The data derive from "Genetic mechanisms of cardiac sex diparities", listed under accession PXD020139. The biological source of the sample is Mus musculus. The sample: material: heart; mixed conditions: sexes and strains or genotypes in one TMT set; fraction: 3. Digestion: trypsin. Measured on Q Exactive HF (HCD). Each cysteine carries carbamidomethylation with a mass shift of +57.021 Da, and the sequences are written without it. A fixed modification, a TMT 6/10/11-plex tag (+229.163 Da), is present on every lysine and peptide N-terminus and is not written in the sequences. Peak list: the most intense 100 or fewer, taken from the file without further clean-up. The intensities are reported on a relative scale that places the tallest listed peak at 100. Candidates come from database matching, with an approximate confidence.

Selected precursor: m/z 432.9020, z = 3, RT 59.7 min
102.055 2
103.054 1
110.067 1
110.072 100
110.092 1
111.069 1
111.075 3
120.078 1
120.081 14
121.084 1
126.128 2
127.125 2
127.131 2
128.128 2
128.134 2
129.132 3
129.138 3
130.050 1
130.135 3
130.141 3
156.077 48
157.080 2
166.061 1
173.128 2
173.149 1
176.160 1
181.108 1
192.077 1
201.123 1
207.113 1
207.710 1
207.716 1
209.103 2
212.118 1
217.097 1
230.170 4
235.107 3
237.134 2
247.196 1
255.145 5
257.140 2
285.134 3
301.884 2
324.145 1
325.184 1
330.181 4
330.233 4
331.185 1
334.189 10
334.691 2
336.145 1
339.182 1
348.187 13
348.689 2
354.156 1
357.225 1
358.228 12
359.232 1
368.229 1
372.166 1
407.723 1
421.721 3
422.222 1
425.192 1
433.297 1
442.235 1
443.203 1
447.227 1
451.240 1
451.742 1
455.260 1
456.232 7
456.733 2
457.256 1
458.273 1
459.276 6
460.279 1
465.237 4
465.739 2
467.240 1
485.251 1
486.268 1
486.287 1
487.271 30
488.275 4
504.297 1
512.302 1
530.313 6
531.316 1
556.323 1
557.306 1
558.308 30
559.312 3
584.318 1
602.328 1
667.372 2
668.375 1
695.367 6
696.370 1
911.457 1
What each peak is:
156.077	y1 +H
255.145	y2 +V
368.229	y3 +L
455.260	y4 +S
602.328	y5 +F
358.228	b1 +Q
487.271	b2 +E
558.308	b3 +A
695.367	b4 +H
348.187	b4++
421.721	b5++ +F
465.237	b6++ +S
237.134	y2-H2O
584.318	y5-H2O
339.182	b4-H2O++
911.457	b6-H2O
456.232	b6-H2O++
330.233	a1
459.276	a2
530.313	a3
667.372	a4
173.128	int. SL-CO
181.108	int. AH-CO
201.123	int. SL
207.113	int. FS-CO
209.103	int. AH
217.097	int. FS-H2O
235.107	int. FS
257.140	int. HF-CO
285.134	int. HF
354.156	int. HFS-H2O
372.166	int. HFS
443.203	int. AHFS
485.251	int. HFSL
102.055	immonium E
110.072	immonium H
120.081	immonium F
230.170	intact tag
126.128	reporter
127.125	reporter
127.131	reporter
128.128	reporter
128.134	reporter
129.132	reporter
129.138	reporter
130.135	reporter
130.141	reporter
111.075	immonium H isotope
121.084	immonium F isotope
157.080	y1 isotope
348.689	b4++ isotope
359.232	b1 isotope
422.222	b5++ isotope
456.733	b6-H2O++ isotope
460.279	a2 isotope
465.739	b6++ isotope
488.275	b2 isotope
531.316	a3 isotope
559.312	b3 isotope
668.375	a4 isotope
696.370	b4 isotope
Call: QEAHFSLVH
Assignment confidence: confident
Mass error: +1.3 ppm
Explained intensity: 90%
Bond coverage: 8 of 8
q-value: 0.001
Termini: one end was not made by the enzyme
Residues whose order the peaks leave open: none